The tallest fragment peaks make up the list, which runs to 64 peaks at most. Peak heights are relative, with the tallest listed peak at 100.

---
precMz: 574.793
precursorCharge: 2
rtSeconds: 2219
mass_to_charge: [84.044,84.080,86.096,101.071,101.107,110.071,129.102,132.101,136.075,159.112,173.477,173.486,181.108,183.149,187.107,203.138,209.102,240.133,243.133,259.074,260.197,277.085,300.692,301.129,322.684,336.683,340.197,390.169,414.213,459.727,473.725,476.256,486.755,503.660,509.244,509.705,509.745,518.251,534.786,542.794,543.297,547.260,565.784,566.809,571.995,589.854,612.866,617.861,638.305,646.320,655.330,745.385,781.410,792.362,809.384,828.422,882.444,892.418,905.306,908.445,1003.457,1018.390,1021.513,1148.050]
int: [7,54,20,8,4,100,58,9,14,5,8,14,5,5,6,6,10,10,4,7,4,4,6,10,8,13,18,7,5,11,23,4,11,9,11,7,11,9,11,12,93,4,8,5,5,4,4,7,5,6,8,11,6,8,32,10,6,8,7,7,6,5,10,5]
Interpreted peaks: 84.04 = imm. E-18; 84.08 = imm. K-17; 86.10 = imm. L/I; 101.07 = imm. Q; 101.11 = a1; 110.07 = imm. H; 132.10 = y1; 136.08 = imm. Y; 203.14 = y2; 240.13 = b2-17; 340.20 = y3; 390.17 = internal-M[+15.9949]EL; 414.21 = internal-LYH; 473.73 = b7^2; 509.24 = b8^2; 509.75 = b8^2 13C; 542.79 = prec-64^2; 565.78 = prec-18^2; 646.32 = b5; 745.39 = y6; 792.36 = b6-17; 809.38 = b6; 828.42 = y7-64; 882.44 = b7-64; 892.42 = y7; 1003.46 = y8-17
Shortlist:
1. KQM[+15.9949]ELYHAL (confident, 99%)
PTMs: oxidation on M3 | Elemental formula: C51H81N13O15S | Calculated monoisotopic mass: 1147.5696 Da | Backbone bonds with an ion: 6 of 8 | Organism: Homo sapiens | Observed mass: 1147.571 Da

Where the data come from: The sample comes from Homo sapiens. Sample conditions: run type: fraction series; strain: SK-N-MC expressing HLA-A*02:01; material: cells; health: Ewing sarcoma; treatment: interferon gamma; dose: 100 IU/mL; time: 24 h; extract: HLA class I peptides (bb7.2 immunoprecipitation); fraction: 9. Protease: none. The peptide ions were fragmented by HCD; the mass spectrometer was Orbitrap Fusion.